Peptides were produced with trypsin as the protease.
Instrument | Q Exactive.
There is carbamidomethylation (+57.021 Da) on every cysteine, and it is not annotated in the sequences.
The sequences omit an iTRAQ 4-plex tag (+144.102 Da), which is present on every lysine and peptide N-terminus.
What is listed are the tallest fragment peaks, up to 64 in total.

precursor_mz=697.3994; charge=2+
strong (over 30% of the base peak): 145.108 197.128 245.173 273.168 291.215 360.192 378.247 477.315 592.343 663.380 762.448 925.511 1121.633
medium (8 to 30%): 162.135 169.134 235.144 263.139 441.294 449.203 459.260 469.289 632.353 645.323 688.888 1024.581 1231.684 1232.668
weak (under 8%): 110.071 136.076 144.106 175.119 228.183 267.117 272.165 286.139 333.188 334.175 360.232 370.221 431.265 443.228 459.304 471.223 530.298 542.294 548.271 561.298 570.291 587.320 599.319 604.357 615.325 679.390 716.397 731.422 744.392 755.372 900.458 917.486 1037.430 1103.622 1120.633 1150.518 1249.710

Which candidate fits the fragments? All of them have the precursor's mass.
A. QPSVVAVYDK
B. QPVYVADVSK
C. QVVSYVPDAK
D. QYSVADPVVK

It's B: QPVYVADVSK.

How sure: confident, 99%
Ions assigned:
imm(Y) 136.076
whole tag 145.108
int. PV-CO 169.134
int. PV 197.128
int. VY-CO 235.144
a1 245.173
int. VY 263.139
b1 273.168
int. VAD 286.139
y1 291.215
int. YVA 334.175
int. PVY 360.192
b2 370.221
y2 378.247
a3 441.294
int. YVAD 449.203
int. PVYV 459.260
y3-H2O 459.304
b3 469.289
y3 477.315
int. PVYVA 530.298
y4 592.343
a4 604.357
b4-NH3 615.325
b4 632.353
int. PVYVAD 645.323
y5 663.380
parent-NH3(2+) 688.888
b5 731.422
y6 762.448
b7-NH3 900.458
b7 917.486
y7 925.511
y8 1024.581
y9-H2O 1103.622
y9 1121.633